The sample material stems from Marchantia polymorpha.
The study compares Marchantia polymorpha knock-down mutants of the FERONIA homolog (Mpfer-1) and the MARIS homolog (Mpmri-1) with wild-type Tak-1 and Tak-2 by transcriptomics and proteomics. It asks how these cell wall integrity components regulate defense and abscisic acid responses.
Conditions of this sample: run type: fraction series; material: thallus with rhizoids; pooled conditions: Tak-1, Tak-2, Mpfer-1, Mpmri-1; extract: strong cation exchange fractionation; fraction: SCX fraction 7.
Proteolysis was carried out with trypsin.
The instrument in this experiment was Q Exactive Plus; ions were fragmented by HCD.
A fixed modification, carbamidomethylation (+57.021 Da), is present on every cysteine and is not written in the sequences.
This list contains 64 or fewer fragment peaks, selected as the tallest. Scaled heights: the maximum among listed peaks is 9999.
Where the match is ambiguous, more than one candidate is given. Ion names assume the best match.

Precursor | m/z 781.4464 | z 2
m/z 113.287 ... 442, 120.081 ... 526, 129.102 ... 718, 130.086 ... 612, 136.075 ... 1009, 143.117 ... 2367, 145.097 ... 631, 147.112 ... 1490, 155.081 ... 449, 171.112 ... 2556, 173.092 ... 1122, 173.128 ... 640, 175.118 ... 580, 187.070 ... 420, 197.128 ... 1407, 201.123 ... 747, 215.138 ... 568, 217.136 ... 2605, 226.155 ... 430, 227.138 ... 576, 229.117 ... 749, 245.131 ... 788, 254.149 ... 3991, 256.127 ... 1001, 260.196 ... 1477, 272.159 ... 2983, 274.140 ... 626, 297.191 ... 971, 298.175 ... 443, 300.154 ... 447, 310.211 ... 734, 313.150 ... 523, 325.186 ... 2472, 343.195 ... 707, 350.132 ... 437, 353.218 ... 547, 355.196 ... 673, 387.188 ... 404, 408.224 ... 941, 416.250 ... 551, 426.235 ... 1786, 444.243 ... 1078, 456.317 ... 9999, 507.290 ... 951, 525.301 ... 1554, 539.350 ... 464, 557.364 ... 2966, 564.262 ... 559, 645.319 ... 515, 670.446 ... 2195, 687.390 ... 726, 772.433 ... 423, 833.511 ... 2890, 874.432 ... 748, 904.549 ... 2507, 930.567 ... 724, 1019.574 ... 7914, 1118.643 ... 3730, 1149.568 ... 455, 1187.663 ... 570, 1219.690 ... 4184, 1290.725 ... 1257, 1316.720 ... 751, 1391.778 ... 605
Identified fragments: y1 +K = 147.112, y2 +I = 260.196, y4 +PV = 456.317, y5 +T = 557.364, y6 +L = 670.446, y7 +Y = 833.511, y8 +A = 904.549, y9 +D = 1019.574, y10 +V = 1118.643, y11 +T = 1219.690, y12 +A = 1290.725, y13 +T = 1391.778, b2 +GL = 171.112, b3 +T = 272.159, b4 +A = 343.195, b5 +T = 444.243, y1-H2O = 129.102, y1-NH3 = 130.086, y5-H2O = 539.350, y13-H2O++ = 687.390, b3-H2O = 254.149, b4-H2O = 325.186, b5-H2O = 426.235, b6-H2O = 525.301, b9-H2O = 874.432, a2 = 143.117, a5 = 416.250, parent-H2O++ = 772.433, int. TA-CO = 145.097, int. TA-H2O = 155.081, int. TA = 173.092, int. TV-CO = 173.128, int. DA = 187.070, int. PV = 197.128, int. TV = 201.123, int. LT = 215.138, int. TAT-H2O = 256.127, int. TAT = 274.140, int. TPV = 298.175, int. PVI = 310.211, int. DAY = 350.132, int. ATVD = 387.188, imm. Y = 136.075
Potential peptides: {"GLTATVDAYLTPVIK": "99%"}
Error: +1.2 ppm; From protein: 5-oxoprolinase (AXG93_4666s1210, A0A176W262); Position in protein: 243-257; Organism: Marchantia polymorpha; Order not shown by the fragments: G1-L2, P12-V13